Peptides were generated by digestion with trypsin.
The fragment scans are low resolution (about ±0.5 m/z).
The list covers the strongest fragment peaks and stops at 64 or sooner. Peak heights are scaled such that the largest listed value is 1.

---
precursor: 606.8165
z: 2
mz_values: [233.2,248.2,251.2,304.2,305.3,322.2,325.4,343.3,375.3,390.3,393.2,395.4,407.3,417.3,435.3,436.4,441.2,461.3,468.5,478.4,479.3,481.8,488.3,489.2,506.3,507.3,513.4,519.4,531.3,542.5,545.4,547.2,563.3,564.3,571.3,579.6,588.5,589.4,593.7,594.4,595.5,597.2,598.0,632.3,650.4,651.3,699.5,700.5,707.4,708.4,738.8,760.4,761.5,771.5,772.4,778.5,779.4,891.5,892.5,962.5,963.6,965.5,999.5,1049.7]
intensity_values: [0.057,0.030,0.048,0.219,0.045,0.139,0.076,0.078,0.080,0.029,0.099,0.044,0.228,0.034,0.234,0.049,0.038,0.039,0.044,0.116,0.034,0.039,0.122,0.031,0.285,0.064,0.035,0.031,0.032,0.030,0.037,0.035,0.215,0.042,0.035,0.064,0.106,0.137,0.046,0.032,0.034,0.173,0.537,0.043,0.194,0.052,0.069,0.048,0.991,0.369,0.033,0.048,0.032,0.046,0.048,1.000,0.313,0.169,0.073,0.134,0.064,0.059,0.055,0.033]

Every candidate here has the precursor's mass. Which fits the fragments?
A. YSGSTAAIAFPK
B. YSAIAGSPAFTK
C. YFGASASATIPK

The answer is YSAIAGSPAFTK, option B.

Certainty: 99%
Fragment annotation: 233.2 is b2-H2O, 248.2 is y2, 251.2 is b2, 304.2 is b3-H2O, 322.2 is b3, 395.4 is y3, 407.3 is a4, 417.3 is b4-H2O, 435.3 is b4, 436.4 is b4+i, 478.4 is a5, 481.8 is y10(2+), 488.3 is b5-H2O, 489.2 is b5-H2O+i, 506.3 is b5, 507.3 is b5+i, 563.3 is y5 or b6, 598.0 is parent-H2O(2+), 650.4 is y6 or b7, 707.4 is y7, 708.4 is y7+i, 760.4 is y8-H2O, 778.5 is y8, 779.4 is y8+i, 891.5 is y9, 892.5 is y9+i, 962.5 is y10, 963.6 is y10+i, 965.5 is b10, 1049.7 is y11